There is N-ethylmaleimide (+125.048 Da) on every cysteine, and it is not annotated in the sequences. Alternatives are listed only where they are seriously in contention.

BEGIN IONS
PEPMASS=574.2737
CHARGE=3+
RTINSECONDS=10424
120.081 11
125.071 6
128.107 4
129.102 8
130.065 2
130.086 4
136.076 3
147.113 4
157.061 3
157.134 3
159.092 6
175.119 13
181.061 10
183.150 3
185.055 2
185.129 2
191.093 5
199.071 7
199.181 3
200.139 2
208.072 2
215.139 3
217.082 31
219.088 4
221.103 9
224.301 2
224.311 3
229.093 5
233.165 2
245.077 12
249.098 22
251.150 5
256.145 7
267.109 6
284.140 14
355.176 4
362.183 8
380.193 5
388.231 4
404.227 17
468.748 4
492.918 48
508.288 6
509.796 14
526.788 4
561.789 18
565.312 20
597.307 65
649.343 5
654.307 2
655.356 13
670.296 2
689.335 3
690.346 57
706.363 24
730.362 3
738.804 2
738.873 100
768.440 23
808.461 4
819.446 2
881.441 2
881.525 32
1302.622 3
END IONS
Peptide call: DEPWAWESREFLR
How sure: 99%
Alternative assignments: nothing close
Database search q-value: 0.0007
Taxon: Drosophila melanogaster
Precursor neutral mass: 1719.799 Da
Matched peaks: 120.081 (imm F), 159.092 (imm W), 175.119 (y1), 217.082 (a2), 245.077 (b2), 256.145 (internal PW-CO), 284.140 (internal PW), 355.176 (internal PWA), 404.227 (y6++), 468.748 (y7++), 492.918 (y11+++), 561.789 (y8++), 597.307 (y9++), 670.296 (internal PWAWE), 690.346 (y10++), 730.362 (y11-NH3++), 738.873 (y11++)
Likely interfering peptide: NNSELLNNLGNFVNR [z=3] - 229.093 (b2), 388.231 (y3), 649.343 (y5), 706.363 (y6), 819.446 (y7)

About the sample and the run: Species of origin: Drosophila melanogaster. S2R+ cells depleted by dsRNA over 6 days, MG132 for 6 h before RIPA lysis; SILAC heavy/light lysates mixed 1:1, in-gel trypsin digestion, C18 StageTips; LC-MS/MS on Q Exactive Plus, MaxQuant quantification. Sample conditions: strain: S2R+; material: cells; genotype: control knockdown (lacZ dsRNA). The peptides result from digestion with trypsin. Peptides were fragmented with HCD and the spectra were recorded on Q Exactive Plus.